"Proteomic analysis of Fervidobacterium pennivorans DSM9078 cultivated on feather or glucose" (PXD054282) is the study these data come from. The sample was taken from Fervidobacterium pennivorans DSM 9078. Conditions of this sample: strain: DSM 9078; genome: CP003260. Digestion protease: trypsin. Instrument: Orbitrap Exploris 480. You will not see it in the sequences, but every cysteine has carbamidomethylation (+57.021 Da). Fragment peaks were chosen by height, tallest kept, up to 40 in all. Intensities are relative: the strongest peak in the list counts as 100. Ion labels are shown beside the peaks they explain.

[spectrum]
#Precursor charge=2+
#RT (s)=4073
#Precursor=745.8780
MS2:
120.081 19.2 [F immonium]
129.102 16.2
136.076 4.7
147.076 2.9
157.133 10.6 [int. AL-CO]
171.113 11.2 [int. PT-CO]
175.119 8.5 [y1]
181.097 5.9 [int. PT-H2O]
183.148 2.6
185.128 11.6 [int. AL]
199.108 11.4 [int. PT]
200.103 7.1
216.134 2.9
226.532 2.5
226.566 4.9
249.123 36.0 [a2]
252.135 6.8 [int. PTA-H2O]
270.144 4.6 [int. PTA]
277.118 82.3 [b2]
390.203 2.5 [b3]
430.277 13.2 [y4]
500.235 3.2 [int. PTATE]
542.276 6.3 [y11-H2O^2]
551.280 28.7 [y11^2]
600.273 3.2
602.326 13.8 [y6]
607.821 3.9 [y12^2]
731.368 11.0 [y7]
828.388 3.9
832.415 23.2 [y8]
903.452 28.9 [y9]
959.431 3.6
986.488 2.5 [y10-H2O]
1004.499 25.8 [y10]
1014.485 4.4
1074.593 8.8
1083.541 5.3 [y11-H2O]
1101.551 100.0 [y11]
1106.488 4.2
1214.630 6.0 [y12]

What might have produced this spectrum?
FEIPTATEGDALAR
Conf.: confident

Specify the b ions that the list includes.
b2 and b3.